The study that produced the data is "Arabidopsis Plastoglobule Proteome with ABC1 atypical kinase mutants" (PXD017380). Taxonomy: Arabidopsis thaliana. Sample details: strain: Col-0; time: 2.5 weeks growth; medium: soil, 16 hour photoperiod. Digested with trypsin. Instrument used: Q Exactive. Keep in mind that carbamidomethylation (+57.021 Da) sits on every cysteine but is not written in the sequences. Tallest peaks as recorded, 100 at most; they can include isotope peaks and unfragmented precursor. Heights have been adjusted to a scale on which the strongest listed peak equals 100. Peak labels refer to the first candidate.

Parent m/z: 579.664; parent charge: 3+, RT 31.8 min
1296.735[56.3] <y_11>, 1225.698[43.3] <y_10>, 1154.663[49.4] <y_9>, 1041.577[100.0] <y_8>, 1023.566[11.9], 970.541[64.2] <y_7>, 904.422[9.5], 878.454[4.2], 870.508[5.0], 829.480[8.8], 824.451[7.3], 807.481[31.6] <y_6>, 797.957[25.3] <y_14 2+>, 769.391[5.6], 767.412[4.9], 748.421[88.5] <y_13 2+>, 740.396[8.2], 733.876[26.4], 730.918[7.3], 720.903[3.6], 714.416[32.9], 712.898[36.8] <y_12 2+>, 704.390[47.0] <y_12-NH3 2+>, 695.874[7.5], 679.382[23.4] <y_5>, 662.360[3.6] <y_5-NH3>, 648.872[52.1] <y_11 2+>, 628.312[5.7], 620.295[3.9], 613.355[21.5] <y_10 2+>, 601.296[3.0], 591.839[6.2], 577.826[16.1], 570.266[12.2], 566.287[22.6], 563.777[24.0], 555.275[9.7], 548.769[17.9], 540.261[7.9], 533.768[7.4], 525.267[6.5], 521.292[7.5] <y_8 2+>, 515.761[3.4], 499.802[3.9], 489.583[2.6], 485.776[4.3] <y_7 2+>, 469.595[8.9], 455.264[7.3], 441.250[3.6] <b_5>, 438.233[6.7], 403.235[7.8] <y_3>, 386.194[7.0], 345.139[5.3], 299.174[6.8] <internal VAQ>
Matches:
1. AAVAQAALAYKLYQQK | firm, 99%
Molecular formula: C80H129N21O22
Explained intensity: 67%
Cleavages seen: 11 of 15
Order not fixed by the main ion series: L12-Y13, Q14-K16